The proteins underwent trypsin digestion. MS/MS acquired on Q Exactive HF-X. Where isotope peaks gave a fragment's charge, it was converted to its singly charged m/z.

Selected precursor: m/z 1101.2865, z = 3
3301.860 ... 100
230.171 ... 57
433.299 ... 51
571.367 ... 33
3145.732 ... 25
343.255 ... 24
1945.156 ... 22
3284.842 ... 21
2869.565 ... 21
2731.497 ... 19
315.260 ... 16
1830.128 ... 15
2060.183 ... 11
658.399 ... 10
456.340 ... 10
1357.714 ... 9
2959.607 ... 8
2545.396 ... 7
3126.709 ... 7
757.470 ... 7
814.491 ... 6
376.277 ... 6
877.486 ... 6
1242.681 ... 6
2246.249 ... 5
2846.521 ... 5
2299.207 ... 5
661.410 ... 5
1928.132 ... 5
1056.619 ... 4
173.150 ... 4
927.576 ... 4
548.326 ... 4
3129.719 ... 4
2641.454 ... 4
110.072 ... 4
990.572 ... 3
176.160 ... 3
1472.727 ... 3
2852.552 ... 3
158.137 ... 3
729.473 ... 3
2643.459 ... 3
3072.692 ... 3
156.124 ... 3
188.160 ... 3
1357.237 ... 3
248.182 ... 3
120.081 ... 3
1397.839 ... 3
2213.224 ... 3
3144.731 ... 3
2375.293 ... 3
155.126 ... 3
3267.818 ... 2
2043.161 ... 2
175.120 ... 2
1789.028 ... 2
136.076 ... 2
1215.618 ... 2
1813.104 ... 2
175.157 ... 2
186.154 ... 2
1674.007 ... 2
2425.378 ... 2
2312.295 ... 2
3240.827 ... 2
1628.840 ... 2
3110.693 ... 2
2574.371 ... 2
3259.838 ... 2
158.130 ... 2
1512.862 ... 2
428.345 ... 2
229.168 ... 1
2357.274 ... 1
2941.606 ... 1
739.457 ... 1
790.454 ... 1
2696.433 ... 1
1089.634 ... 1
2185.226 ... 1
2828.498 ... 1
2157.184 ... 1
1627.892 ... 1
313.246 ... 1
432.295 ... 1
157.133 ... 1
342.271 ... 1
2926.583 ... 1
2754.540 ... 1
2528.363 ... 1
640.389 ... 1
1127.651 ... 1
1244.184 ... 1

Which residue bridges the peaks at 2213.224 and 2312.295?
The observed gap, 99.071, agrees with the residue mass of valine (V), 99.068.

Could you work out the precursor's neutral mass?
By the relation M = (m/z − 1.00728) × 3, M is 3300.838 Da.

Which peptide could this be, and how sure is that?
1. [TMT6plex]-ILDSVGIEADDDRLNK[TMT6plex]VISELN[Deamidated]GK[TMT6plex]: 99%

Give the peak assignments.
whole tag = 230.171; a1 = 315.260; b1 = 343.255; y1 = 376.277; a2 = 428.345; y2 = 433.299; b2 = 456.340; y3 = 548.326; b3 = 571.367; b4-H2O = 640.389; b4 = 658.399; y4 = 661.410; a5 = 729.473; b5-H2O = 739.457; b5 = 757.470; y5 = 790.454; b6 = 814.491; y6 = 877.486; b7 = 927.576; y7 = 990.572; b8 = 1056.619; y8 = 1089.634; b9 = 1127.651; b10 = 1242.681; y21-H2O++ = 1357.237; b11 = 1357.714; b12 = 1472.727; b13 = 1628.840; y12-NH3 = 1813.104; y12 = 1830.128; y13-NH3 = 1928.132; y13 = 1945.156; y14-NH3 = 2043.161; y14 = 2060.183; y15-H2O = 2157.184; a16 = 2185.226; b16 = 2213.224; y16 = 2246.249; b17 = 2312.295; y17-H2O = 2357.274; y17 = 2375.293; b18 = 2425.378; y19-NH3 = 2528.363; y19 = 2545.396; b20 = 2641.454; y21 = 2731.497; b21 = 2754.540; y22-H2O = 2828.498; y22 = 2846.521; b22-NH3 = 2852.552; b22 = 2869.565; b23 = 2926.583; y23-H2O = 2941.606; y23 = 2959.607; precursor = 3301.860

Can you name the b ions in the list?
b1, b2, b3, b4, b5, b6, b7, b8, b9, b10, b11, b12, b13, b16, b17, b18, b20, b21, b22 and b23.